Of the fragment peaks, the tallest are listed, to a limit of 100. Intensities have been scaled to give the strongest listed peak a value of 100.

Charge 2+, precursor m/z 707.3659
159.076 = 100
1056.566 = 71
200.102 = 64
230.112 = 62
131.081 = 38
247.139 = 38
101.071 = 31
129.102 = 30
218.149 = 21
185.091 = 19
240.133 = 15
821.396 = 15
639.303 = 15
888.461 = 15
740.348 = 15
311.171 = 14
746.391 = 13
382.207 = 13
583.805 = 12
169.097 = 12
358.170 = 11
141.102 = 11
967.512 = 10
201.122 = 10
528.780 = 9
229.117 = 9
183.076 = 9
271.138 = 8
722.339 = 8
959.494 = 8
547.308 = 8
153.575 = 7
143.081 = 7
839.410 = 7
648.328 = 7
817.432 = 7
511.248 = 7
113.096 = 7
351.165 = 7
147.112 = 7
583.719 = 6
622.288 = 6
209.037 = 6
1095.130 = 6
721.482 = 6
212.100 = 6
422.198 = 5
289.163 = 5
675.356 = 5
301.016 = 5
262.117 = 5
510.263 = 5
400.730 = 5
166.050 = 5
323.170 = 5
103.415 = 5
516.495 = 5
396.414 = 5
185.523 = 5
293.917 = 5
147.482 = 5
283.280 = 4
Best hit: SAAQPAAAAQETVKA
Conf.: 0.99
Modified residues: none
Error: -6.2 ppm
Cleavages seen: 10 of 14
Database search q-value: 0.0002
Protein's organism: Nitrospira moscoviensis
Order not fixed by the main ion series: S1-A2, E11-V13, K14-A15
Ions assigned: 101.071 -> imm(Q) | 131.081 -> a(2) | 141.102 -> int(PA-CO) | 143.081 -> int(AA) | 159.076 -> b(2) | 169.097 -> int(PA) | 200.102 -> int(AQ) | 201.122 -> y(2)-NH3 | 212.100 -> b(3)-H2O | 218.149 -> y(2) | 230.112 -> b(3) | 240.133 -> int(PAA) | 271.138 -> int(AAQ) | 311.171 -> int(PAAA) | 358.170 -> b(4) | 382.207 -> int(PAAAA) | 510.263 -> int(PAAAAQ) | 528.780 -> y(11)^2 | 547.308 -> y(5) | 583.805 -> y(12)-H2O^2 | 675.356 -> y(6) | 722.339 -> b(9)-NH3 | 746.391 -> y(7) | 817.432 -> y(8) | 888.461 -> y(9) | 959.494 -> y(10) | 1056.566 -> y(11)

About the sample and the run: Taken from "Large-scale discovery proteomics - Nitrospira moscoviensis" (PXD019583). The biological material was derived from Nitrospira moscoviensis. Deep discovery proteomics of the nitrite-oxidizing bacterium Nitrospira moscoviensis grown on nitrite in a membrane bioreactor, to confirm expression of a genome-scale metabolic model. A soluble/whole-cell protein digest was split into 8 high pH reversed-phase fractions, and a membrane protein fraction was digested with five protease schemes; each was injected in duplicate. Experimental condition: run type: fraction series; strain: M-1; genome: NZ_CP011801.1; material: cells; medium: NOB mineral salts medium with nitrite; setting: membrane bioreactor, steady state; extract: soluble protein fraction, high pH reversed-phase fractionated; fraction: high pH fraction 2. Enzyme used for proteolysis: trypsin. For these measurements the instrument was Q Exactive.